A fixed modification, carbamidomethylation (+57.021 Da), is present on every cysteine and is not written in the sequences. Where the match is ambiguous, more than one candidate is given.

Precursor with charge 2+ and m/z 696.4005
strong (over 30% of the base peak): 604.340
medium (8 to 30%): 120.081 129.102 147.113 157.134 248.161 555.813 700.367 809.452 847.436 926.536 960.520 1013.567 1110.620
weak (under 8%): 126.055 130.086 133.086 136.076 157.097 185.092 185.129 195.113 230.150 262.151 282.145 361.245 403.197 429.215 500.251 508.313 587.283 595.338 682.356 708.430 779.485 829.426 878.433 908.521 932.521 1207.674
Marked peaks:
  147.113 y1 +K
  248.161 y2 +T
  361.245 y3 +L
  508.313 y4 +F
  708.430 y6 +SI
  926.536 y8 +FA
  1013.567 y9 +S
  1110.620 y10 +P
  555.813 y10^2+
  1207.674 y11 +P
  604.340 y11^2+
  185.129 b2 +AI
  129.102 y1-H2O
  130.086 y1-NH3
  230.150 y2-H2O
  908.521 y8-H2O
  595.338 y11-H2O^2+
  157.134 a2
  157.097 int. PS-CO
  185.092 int. PS
  195.113 int. PP
  282.145 int. PPS
  403.197 int. PSFA
  429.215 int. PPSF
  500.251 int. PPSFA
  587.283 int. PPSFAS
  120.081 imm F
Suggested sequence: AIPPSFASIFLTK (confident)
Modifications: none
Chemical formula: C68H106N14O17
Calculated mass: 1390.7860 Da
Precursor mass error: +0.3 ppm
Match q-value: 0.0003
Neutral mass: 1390.786 Da
Termini: one end was not made by the enzyme
Residues the ladder does not order: A1-I2, F6-A7, S8-I9

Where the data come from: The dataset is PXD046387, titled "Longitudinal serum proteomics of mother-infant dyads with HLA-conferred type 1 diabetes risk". Origin (species): Homo sapiens. The sample: material: serum; clinical group: HLA-conferred type 1 diabetes risk; time: time of delivery. The protease here was trypsin. Peptides were fragmented with HCD and the spectra were recorded on Q Exactive HF.